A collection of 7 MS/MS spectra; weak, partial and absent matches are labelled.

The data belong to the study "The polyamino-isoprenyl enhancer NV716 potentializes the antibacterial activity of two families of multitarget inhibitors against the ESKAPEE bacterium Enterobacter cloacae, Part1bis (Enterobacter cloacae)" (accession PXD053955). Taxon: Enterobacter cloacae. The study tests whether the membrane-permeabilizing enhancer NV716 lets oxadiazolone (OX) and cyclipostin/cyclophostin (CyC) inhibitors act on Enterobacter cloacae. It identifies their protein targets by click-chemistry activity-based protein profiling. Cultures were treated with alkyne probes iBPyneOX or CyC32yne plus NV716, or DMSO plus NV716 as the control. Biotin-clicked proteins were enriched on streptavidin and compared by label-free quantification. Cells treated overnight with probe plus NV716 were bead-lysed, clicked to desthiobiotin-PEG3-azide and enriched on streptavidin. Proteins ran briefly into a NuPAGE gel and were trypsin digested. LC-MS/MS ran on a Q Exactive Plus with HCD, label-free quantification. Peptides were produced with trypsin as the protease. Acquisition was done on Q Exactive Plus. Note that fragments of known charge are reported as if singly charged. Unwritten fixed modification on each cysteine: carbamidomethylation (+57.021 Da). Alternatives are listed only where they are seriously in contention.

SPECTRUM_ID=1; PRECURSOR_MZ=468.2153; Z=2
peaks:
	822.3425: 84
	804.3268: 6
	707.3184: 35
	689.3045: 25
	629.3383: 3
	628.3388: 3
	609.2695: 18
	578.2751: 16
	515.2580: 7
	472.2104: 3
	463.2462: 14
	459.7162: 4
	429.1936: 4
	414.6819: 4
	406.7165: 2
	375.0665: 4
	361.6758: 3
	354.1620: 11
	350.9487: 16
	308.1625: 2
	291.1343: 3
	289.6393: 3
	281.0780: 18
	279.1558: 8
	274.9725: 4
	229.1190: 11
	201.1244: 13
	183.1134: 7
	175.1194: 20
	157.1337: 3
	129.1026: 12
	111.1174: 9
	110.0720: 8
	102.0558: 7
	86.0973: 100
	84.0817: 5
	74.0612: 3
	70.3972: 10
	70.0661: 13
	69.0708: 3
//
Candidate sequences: {"LDEDCKR": "90%"}
Molecular formula: C36H62N12O15S
Precursor error: -1.9 ppm
Explained intensity: 67%
Observed mass: 934.416 Da
Marked peaks: 84.0817: K-NH3 immonium, 86.0973: L/I immonium, 102.0558: E immonium, 175.1194: y1, 201.1244: a2, 229.1190: b2, 289.6393: y4(2+), 354.1620: y5(2+), 463.2462: y3, 578.2751: y4, 689.3045: y5-H2O, 707.3184: y5, 804.3268: y6-H2O, 822.3425: y6

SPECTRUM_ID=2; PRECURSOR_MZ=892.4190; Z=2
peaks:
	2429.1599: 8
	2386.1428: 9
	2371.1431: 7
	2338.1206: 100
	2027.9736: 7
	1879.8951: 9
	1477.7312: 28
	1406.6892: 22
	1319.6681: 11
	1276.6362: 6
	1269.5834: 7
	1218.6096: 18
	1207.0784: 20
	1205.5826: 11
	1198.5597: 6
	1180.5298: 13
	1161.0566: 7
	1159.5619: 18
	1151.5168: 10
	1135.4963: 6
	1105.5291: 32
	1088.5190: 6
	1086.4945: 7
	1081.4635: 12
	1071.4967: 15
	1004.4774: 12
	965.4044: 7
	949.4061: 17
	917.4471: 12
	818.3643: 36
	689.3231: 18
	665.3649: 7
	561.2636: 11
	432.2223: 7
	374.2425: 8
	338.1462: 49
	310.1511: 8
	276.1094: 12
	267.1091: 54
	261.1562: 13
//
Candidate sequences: no confident match
Observed mass: 1782.823 Da

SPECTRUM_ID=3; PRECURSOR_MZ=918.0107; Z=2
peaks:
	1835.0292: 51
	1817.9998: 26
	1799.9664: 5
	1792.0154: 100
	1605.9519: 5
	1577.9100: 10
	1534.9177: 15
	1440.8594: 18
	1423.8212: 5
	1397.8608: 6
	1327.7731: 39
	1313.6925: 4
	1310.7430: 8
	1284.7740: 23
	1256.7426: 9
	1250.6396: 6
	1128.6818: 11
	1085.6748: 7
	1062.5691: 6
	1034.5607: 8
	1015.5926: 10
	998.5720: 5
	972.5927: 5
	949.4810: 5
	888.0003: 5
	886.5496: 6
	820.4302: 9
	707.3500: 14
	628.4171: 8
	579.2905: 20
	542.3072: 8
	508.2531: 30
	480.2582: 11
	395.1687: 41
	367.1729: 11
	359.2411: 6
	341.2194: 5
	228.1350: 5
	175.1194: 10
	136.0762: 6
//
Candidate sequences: none found
Observed mass: 1834.007 Da

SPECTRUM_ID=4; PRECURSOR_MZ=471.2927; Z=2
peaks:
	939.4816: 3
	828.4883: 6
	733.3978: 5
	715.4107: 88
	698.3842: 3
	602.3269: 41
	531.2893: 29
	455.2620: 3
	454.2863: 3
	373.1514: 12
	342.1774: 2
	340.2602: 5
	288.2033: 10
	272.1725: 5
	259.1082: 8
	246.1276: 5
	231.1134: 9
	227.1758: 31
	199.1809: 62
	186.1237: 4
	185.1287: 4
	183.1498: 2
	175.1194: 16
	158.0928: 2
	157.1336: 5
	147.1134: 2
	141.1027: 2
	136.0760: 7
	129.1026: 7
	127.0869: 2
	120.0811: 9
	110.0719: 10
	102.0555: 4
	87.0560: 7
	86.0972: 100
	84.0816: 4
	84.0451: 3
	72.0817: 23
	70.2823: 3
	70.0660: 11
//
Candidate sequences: {"IILAGGELR": "95%"}
Molecular formula: C42H76N12O12
Precursor error: +0.3 ppm
Explained intensity: 73%
Observed mass: 940.571 Da
Marked peaks: 84.0451: E-H2O immonium, 86.0972: L/I immonium, 102.0555: E immonium, 157.1336: int. LA-CO, 158.0928: y1-NH3, 175.1194: y1, 185.1287: int. LA, 199.1809: a2, 227.1758: b2, 288.2033: y2, 340.2602: b3, 531.2893: y5, 602.3269: y6, 698.3842: y7-NH3, 715.4107: y7, 828.4883: y8

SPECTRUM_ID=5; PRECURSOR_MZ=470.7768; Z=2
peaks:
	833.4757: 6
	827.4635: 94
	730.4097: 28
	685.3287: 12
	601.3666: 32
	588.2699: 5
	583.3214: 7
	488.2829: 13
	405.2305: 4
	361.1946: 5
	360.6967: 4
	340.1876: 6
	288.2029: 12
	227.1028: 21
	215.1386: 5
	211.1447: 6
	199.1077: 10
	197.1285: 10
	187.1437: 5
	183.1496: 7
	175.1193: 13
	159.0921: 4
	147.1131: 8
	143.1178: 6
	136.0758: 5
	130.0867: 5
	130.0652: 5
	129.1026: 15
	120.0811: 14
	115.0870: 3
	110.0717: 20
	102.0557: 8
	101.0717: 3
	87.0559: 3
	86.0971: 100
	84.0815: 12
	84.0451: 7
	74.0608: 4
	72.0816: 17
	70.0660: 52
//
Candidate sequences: {"IPELAEIR": "95%"}
Molecular formula: C42H73N11O13
Precursor error: +0.1 ppm
Explained intensity: 70%
Observed mass: 939.539 Da
Marked peaks: 70.0660: P immonium, 84.0451: E-H2O immonium, 86.0971: L/I immonium, 102.0557: E immonium, 175.1193: y1, 183.1496: a2, 199.1077: int. PE-CO, 211.1447: b2, 227.1028: int. PE, 288.2029: y2, 340.1876: b3, 405.2305: y7-H2O(2+), 488.2829: y4, 601.3666: y5, 730.4097: y6, 827.4635: y7

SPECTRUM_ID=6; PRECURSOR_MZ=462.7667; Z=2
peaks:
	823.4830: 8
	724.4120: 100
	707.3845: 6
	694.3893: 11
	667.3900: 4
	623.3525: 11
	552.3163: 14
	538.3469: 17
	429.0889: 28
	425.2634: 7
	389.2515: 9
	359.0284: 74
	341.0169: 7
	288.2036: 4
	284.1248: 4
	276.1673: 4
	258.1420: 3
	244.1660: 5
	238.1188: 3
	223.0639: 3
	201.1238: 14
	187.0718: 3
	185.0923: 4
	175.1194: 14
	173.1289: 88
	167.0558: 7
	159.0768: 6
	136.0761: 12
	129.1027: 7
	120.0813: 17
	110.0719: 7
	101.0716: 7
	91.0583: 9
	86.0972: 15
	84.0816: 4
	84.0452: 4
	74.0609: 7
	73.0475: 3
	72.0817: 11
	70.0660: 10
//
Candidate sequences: {"TVGELHLR": "98%"}
Molecular formula: C40H69N13O12
Precursor error: -0.0 ppm
Explained intensity: 55%
Observed mass: 923.519 Da
Marked peaks: 72.0817: V immonium, 74.0609: a1, 84.0452: E-H2O immonium, 86.0972: L/I immonium, 110.0719: H immonium, 159.0768: int. GE-CO, 173.1289: a2, 175.1194: y1, 187.0718: int. GE, 201.1238: b2, 258.1420: b3, 288.2036: y2, 425.2634: y3, 538.3469: y4, 667.3900: y5, 707.3845: y6-NH3, 724.4120: y6, 823.4830: y7

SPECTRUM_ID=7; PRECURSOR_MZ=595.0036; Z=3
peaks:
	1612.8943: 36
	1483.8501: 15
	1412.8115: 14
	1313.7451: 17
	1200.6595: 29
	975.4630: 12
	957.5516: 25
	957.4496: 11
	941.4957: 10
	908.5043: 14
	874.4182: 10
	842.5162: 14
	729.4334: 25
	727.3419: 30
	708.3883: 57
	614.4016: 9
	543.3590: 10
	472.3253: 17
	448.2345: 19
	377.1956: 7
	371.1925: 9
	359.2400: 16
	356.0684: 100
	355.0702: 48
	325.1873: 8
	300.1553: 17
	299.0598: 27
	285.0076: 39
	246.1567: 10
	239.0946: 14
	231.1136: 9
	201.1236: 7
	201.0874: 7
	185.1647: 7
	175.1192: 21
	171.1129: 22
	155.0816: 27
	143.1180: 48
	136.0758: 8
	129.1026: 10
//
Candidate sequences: {"VAASDIIGTEVLPSAIAR": "60%", "none of these": "40%"}
Observed mass: 1781.989 Da
Marked peaks: 143.1180: a2, 171.1129: b2, 175.1192: y1, 246.1567: y2, 359.2400: y3, 1612.8943: y16